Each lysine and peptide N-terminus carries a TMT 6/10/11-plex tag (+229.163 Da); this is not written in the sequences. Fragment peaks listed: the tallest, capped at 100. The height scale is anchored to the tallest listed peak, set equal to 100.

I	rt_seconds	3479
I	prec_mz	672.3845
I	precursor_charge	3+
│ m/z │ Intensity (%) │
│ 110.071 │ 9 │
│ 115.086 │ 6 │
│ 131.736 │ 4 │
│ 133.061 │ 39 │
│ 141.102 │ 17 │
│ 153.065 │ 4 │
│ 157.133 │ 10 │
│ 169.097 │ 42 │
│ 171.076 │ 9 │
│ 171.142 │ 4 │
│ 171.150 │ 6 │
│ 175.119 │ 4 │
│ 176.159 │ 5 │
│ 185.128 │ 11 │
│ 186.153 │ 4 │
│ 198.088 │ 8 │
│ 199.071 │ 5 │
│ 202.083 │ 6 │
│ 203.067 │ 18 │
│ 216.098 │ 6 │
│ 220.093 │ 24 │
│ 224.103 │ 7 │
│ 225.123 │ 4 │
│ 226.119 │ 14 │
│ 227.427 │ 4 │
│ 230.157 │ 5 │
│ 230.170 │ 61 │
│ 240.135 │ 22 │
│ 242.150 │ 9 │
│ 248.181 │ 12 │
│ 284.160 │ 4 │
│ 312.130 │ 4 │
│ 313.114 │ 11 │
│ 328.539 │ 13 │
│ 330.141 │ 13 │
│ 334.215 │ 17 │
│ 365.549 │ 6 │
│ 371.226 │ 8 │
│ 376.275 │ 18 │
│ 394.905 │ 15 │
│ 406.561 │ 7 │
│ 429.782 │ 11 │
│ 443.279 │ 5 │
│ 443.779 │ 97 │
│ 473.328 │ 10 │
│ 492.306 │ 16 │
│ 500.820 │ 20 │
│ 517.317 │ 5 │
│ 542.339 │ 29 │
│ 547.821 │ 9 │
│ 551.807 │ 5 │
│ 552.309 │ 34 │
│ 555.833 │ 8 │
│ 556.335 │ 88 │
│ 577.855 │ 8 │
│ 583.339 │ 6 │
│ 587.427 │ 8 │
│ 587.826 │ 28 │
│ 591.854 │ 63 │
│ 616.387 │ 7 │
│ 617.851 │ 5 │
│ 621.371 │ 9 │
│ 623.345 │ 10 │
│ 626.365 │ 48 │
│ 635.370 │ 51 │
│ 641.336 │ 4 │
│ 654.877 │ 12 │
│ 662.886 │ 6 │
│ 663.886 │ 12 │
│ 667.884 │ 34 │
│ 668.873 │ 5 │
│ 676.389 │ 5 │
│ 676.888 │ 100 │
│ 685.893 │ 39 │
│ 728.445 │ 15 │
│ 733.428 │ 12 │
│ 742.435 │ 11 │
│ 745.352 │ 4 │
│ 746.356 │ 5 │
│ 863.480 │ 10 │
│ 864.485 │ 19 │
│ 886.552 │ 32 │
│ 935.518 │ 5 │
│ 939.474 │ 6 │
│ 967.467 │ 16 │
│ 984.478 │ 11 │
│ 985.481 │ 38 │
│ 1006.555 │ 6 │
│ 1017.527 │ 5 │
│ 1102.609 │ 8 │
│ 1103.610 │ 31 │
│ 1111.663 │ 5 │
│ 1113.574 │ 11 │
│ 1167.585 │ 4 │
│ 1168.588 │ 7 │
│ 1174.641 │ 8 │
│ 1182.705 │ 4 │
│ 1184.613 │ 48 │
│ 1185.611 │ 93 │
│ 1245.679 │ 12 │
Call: KGAGNPQASTLALQSN (confidence 99%)
Mods: only the fixed ones
Calculated monoisotopic mass: 2014.1213 Da
Matched intensity: 47%
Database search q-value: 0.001
Measured neutral mass: 2014.132 Da
Stretches of unproven order: G2-N5, A12-Q14
Labelled peaks:
ion	m/z
y1	133.061
int(LA-CO)	157.133
int(LA)	185.128
int(QS-H2O)	198.088
y2-H2O	202.083
y2-NH3	203.067
int(QS)	216.098
y2	220.093
int(PQ)	226.119
tag ion	230.170
int(LQ)	242.150
y3-H2O	330.141
b5^2	443.779
b6^2	492.306
b7-NH3^2	547.821
b7^2	556.335
b8-NH3^2	583.339
b1	587.427
b8^2	591.854
b9-H2O^2	626.365
b9^2	635.370
b10-H2O^2	676.888
b10^2	685.893
b11-H2O^2	733.428
b11^2	742.435
b5	886.552
b7	1111.663
b8	1182.705

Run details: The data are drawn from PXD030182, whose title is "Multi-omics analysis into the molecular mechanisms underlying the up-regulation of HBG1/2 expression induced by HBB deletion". Species of origin: Homo sapiens. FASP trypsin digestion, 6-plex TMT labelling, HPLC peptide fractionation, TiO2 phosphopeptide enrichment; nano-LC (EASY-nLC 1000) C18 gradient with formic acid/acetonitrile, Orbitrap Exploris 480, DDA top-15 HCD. Recorded for this sample: strain: HUDEP2; material: cells; mixed conditions: wild type and HBB knockout. Enzyme: trypsin. For these spectra the fragmentation method was HCD.